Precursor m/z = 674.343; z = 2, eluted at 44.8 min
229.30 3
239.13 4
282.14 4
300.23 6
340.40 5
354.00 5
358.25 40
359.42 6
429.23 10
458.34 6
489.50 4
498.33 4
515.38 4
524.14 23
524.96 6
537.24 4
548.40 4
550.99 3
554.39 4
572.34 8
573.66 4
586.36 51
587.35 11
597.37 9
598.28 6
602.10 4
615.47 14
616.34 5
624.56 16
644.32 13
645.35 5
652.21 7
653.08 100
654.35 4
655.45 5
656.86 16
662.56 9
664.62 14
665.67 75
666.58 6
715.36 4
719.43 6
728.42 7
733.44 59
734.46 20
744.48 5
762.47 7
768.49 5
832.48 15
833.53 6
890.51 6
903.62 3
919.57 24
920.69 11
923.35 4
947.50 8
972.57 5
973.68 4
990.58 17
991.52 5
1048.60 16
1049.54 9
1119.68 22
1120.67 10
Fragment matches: p-H2O 2+ 665.67, y7 733.44, y6 586.36, y4 358.25, y9 919.57, y11 1119.68, y7 isotope 734.46, b9 990.58, y10 1048.60, y12 2+ 624.56, y8 832.48, b6 615.47, y6 isotope 587.35, y9 isotope 920.69, b4 429.23, y11 isotope 1120.67, y10 isotope 1049.54, b6-H2O 597.37, b7 762.47, b3 300.23, y8 isotope 833.53, y4 isotope 359.42, b9-H2O 972.57, b9 isotope 991.52, b6 isotope 616.34, b7-H2O 744.48, b5-H2O 498.33, b3-H2O 282.14, b9-H2O isotope 973.68, b2 229.30
Proposed peptides:
1. [Carbamyl]-GKAESVFPMPGGK (prob. 0.80)
Precursor neutral mass: 1346.671 Da

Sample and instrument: Sample species: Acidithiobacillus caldus. Experimental condition: strain: DSM 8584; genome: GCF_000175575.2; setting: axenic continuous culture, 38 °C; medium: Mackintosh basal salt medium with 5 mM potassium tetrathionate, pH 2.0. The peptides result from digestion with trypsin. How were the spectra acquired? On LTQ Orbitrap Elite, using CID. MS2 resolution: low (0.5 m/z tolerance).